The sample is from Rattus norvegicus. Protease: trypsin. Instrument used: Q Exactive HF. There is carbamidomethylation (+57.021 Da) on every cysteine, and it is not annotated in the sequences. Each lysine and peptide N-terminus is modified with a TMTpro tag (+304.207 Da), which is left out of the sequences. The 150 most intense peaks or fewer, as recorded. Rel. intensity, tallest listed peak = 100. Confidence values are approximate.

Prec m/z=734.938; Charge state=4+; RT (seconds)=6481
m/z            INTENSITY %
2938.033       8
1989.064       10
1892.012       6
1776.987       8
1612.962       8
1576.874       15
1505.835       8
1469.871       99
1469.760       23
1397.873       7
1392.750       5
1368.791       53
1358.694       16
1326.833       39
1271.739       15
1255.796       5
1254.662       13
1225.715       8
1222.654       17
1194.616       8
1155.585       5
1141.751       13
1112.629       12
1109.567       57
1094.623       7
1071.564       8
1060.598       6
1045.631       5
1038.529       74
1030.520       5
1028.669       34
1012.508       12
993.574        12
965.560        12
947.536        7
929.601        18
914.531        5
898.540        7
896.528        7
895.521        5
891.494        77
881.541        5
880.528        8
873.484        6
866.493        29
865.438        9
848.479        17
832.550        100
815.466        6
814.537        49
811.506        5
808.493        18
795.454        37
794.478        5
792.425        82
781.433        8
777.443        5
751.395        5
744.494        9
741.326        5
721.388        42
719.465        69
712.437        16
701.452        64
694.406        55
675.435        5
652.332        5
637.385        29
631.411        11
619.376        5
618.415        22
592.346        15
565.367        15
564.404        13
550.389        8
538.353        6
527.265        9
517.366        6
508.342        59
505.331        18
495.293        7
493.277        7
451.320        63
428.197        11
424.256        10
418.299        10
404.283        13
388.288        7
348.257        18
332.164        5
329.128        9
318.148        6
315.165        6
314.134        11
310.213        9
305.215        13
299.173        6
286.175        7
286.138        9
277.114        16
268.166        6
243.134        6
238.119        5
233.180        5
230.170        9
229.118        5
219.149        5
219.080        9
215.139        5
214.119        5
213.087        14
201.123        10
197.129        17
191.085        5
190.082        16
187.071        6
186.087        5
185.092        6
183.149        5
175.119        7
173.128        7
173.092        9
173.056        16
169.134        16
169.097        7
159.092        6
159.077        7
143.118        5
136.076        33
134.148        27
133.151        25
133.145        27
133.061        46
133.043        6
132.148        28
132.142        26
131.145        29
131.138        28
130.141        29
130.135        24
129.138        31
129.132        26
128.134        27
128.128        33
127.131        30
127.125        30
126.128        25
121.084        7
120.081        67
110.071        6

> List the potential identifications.
VTLTLPVLNAAQSVIFVATGEGK (prob. 99%)

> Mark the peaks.
120.08 is imm(F); 121.08 is imm(F) isotope; 126.13 is reporter; 127.13 is reporter; 127.13 is reporter; 128.13 is reporter; 128.13 is reporter; 129.13 is reporter; 129.14 is reporter; 130.14 is reporter; 130.14 is reporter; 131.14 is reporter; 131.15 is reporter; 132.14 is reporter; 132.15 is reporter; 133.15 is reporter; 133.15 is reporter; 134.15 is reporter; 159.08 is internal TG; 169.13 is internal PV-CO; 173.09 is internal AT; 186.09 is internal NA; 187.07 is internal GE; 197.13 is internal PV; 215.14 is internal TL; 299.17 is internal LNA; 305.22 is cleaved tag; 310.21 is internal LPV; 315.17 is internal QSV; 404.28 is b1; 424.26 is internal PVLN; 451.32 is y1; 495.29 is internal PVLNA; 505.33 is b2; 508.34 is y2; 618.42 is b3; 619.38 is y3-H2O; 637.39 is y3; 694.41 is y4; 701.45 is b4-H2O; 719.47 is b4; 777.44 is y5-H2O; 795.45 is y5; 814.54 is b5-H2O; 832.55 is b5; 848.48 is y6-H2O; 866.49 is y6; 929.60 is b6; 965.56 is y7; 1028.67 is b7; 1094.62 is y8-H2O; 1112.63 is y8; 1141.75 is b8; 1225.72 is y9; 1255.80 is b9; 1326.83 is b10; 1397.87 is b11; 1612.96 is b13

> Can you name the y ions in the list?
y1, y2, y3, y4, y5, y6, y7, y8 and y9.

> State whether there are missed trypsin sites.
None.

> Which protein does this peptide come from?
6-phosphogluconolactonase (Pgls, P85971), residues 186 to 208 (not unique: other genes encoding it, 1).